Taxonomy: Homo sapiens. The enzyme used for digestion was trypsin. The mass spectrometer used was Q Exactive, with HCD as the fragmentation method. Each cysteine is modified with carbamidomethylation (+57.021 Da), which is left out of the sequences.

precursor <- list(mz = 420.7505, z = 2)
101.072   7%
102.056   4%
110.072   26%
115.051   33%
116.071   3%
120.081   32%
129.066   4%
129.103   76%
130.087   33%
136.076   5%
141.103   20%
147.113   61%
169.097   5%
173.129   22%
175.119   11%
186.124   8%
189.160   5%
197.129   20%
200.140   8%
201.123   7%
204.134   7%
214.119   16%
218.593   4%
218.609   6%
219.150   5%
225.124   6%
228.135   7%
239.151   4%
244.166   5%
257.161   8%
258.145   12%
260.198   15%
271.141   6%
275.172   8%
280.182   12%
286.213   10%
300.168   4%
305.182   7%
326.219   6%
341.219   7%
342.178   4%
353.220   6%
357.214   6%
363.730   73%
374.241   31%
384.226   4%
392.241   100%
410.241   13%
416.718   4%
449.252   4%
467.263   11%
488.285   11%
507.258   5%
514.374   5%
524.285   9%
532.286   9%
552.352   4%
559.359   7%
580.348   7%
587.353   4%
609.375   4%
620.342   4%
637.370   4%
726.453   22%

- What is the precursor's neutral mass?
  Subtract 1.00728 from the m/z and multiply the result by 2: 839.486 Da.

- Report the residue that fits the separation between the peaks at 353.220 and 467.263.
  The observed gap, 114.043, agrees with the residue mass of asparagine (N), 114.043.

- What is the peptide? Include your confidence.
  (-17.03)-QLKNNLK
Match probability: 99%

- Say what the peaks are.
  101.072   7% imm Q
102.056   4% unassigned
110.072   26% unassigned
115.051   33% unassigned
116.071   3% unassigned
120.081   32% unassigned
129.066   4% unassigned
129.103   76% y1-18
130.087   33% y1-17
136.076   5% unassigned
141.103   20% unassigned
147.113   61% y1
169.097   5% unassigned
173.129   22% unassigned
175.119   11% unassigned
186.124   8% unassigned
189.160   5% unassigned
197.129   20% a2
200.140   8% unassigned
201.123   7% unassigned
204.134   7% unassigned
214.119   16% unassigned
218.593   4% unassigned
218.609   6% unassigned
219.150   5% unassigned
225.124   6% b2
228.135   7% unassigned
239.151   4% unassigned
244.166   5% unassigned
257.161   8% unassigned
258.145   12% unassigned
260.198   15% y2
271.141   6% unassigned
275.172   8% unassigned
280.182   12% unassigned
286.213   10% unassigned
300.168   4% unassigned
305.182   7% unassigned
326.219   6% unassigned
341.219   7% unassigned
342.178   4% internal-NNL
353.220   6% b3
357.214   6% y3-17
363.730   73% unassigned
374.241   31% y3
384.226   4% unassigned
392.241   100% unassigned
410.241   13% unassigned
416.718   4% unassigned
449.252   4% b4-18
467.263   11% b4
488.285   11% y4
507.258   5% unassigned
514.374   5% unassigned
524.285   9% unassigned
532.286   9% unassigned
552.352   4% unassigned
559.359   7% unassigned
580.348   7% unassigned
587.353   4% unassigned
609.375   4% unassigned
620.342   4% unassigned
637.370   4% unassigned
726.453   22% unassigned

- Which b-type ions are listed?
  b2, b3 and b4.

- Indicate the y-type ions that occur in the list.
  y1, y2, y3 and y4.

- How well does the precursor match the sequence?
  Calc. m/z 420.7505, error -0.1 ppm.